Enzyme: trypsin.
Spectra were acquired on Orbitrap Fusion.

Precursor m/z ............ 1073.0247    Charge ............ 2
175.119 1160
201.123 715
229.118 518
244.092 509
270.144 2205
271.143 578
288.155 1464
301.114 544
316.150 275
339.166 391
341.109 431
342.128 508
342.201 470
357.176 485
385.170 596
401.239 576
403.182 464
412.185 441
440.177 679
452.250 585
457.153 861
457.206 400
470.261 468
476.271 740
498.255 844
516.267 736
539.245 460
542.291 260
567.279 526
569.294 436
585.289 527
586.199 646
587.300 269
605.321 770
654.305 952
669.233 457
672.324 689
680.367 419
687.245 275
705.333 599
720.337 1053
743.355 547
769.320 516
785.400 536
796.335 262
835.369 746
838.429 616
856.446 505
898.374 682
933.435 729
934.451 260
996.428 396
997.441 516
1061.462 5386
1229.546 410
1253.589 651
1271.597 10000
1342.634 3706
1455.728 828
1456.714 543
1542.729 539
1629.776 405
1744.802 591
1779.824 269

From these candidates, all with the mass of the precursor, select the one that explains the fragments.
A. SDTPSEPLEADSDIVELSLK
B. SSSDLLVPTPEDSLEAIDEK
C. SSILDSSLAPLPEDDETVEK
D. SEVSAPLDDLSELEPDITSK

Answer: C

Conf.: confident
What each peak is: y(11) (1271.597) | y(9) (1061.462) | y(12) (1342.634) | b(3)-H2O (270.144) | b(3) (288.155) | y(6) (720.337) | int. PEDD (457.153) | b(5)-H2O (498.255) | y(13) (1455.728) | y(5) (605.321) | y(7) (835.369) | y(4) (476.271) | b(5) (516.267) | int. SI (201.123) | b(7)-H2O (672.324) | y(11)-H2O (1253.589) | int. PEDDE (586.199) | y(16) (1744.802) | b(4) (401.239) | y(14) (1542.729) | b(8)-H2O (785.400) | b(6)-H2O (585.289) | int. LD (229.118) | int. PED (342.128) | b(9)-H2O (856.446) | int. ILD (342.201) | int. LDSS (403.182) | y(15) (1629.776) | int. PEDDET (687.245) | int. LDS (316.150) | y(5)-H2O (587.300)